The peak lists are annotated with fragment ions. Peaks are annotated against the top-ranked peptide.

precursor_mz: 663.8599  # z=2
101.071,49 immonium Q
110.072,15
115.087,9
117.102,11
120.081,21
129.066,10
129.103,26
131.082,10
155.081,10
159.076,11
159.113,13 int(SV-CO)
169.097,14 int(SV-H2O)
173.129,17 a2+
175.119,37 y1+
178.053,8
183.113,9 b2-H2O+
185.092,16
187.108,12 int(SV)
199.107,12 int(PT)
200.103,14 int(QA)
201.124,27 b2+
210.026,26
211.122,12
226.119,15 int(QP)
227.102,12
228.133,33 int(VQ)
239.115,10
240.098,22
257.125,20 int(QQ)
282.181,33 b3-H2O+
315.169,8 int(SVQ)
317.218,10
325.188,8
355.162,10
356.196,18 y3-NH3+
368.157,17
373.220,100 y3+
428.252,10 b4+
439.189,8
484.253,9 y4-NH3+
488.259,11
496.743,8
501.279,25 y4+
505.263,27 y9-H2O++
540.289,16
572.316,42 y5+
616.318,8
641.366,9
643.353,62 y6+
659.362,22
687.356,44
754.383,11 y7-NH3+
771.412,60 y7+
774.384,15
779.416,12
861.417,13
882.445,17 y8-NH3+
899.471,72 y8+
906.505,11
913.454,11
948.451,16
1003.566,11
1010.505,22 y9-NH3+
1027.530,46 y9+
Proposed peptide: LSVQQQAAQPTR [secure, 99%]
Modifications: none; Molecular formula: C55H95N19O19; Mass error: +0.1 ppm; Bond coverage: 9 of 11; Source protein: YTH domain-containing family protein 2 (YTHDF2, Q9Y5A9); Order taken from the database: L1-S2, P10-T11

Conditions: Sample from Homo sapiens. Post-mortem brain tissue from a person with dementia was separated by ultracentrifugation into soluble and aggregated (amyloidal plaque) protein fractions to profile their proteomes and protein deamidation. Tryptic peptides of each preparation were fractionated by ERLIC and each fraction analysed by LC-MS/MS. Recorded for this sample: run type: fraction series; material: post-mortem brain tissue; clinical group: dementia; fraction: ERLIC fraction 05. These are HCD spectra.